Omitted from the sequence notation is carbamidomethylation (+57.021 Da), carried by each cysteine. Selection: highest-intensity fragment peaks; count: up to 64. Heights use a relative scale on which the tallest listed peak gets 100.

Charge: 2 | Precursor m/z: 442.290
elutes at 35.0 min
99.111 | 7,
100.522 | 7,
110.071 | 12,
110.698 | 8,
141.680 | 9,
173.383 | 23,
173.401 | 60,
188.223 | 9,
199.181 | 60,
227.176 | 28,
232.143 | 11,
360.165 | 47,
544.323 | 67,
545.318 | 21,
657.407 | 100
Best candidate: LLLGALAGR
Confidence: strong
PTMs: none
Intensity explained: 57%
Bond coverage: 3 of 8
Organism: Ferrimicrobium acidiphilum
Precursor neutral mass: 882.565 Da
Matched peaks:
m/z 657.407: y7
m/z 544.323: y6
m/z 199.181: a2
m/z 227.176: b2
m/z 232.143: y2

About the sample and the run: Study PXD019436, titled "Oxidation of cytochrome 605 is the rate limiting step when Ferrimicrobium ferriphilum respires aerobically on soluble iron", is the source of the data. Material from Ferrimicrobium acidiphilum DSM 19497 was analysed. Sample conditions: run type: fraction series; strain: DSM 19497; material: cells; fraction: basic reverse phase fraction 04. The peptides come from proteins digested with trypsin. Measured on Orbitrap Fusion (HCD).